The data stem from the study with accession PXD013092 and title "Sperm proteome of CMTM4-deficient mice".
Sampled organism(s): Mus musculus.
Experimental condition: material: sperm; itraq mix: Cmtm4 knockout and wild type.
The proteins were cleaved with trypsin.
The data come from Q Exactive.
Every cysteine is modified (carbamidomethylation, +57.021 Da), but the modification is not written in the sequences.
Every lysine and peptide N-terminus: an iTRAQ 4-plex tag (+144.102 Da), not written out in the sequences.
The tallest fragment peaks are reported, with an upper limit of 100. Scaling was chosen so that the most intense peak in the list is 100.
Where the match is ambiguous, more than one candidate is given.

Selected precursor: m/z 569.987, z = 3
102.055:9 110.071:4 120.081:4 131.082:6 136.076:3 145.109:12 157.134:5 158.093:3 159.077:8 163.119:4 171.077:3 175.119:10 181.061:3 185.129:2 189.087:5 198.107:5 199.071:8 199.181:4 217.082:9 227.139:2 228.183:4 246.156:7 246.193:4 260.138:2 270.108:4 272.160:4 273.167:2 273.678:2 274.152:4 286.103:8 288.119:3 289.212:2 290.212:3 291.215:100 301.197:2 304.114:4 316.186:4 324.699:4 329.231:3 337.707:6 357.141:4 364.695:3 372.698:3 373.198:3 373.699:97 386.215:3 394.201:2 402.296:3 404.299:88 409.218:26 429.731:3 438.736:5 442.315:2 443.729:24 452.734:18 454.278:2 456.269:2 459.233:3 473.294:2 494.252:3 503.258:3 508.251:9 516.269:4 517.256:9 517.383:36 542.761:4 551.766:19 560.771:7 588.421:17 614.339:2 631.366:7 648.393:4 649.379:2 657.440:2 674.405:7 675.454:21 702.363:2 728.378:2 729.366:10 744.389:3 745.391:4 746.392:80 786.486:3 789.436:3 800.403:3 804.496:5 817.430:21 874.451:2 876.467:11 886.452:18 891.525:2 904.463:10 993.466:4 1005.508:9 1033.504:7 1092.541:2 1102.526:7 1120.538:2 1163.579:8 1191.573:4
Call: RATTGDASESALLK (0.99)
Chemical formula: C66[13C]6H126N20[15N]2O25 | Theoretical neutral mass: 1706.9406 Da | Share of listed intensity explained: 83% | Bonds covered: 10 of 13 | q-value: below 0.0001 | Taxon: Mus musculus
Fragment matches: y1 at 291.215; y2 at 404.299; y3 at 517.383; y4 at 588.421; y5 at 675.454; y6 at 804.496; y7 at 891.525; b3 at 473.294; b5 at 631.366; b5++ at 316.186; b6 at 746.392; b6++ at 373.699; b7 at 817.430; b7++ at 409.218; b8 at 904.463; b8++ at 452.734; b9 at 1033.504; b9++ at 517.256; b10 at 1120.538; b10++ at 560.771; b11 at 1191.573; y5-H2O at 657.440; y6-H2O at 786.486; b3-NH3 at 456.269; b5-NH3 at 614.339; b6-H2O at 728.378; b6-NH3 at 729.366; b6-H2O++ at 364.695; b7-NH3 at 800.403; b8-H2O at 886.452; b8-H2O++ at 443.729; b9-H2O++ at 508.251; b10-H2O at 1102.526; b10-H2O++ at 551.766; a7 at 789.436; a8 at 876.467; a9 at 1005.508; a10 at 1092.541; a11 at 1163.579; internal TG-CO at 131.082; internal AL-CO at 157.134; internal TG at 159.077; internal AL at 185.129; internal SE-CO at 189.087; internal SE-H2O at 199.071; internal SE at 217.082; internal ASE-H2O at 270.108; internal SAL at 272.160; internal SES-H2O at 286.103; internal ASE at 288.119; internal SES at 304.114; Imm-E at 102.055; cleaved tag at 145.109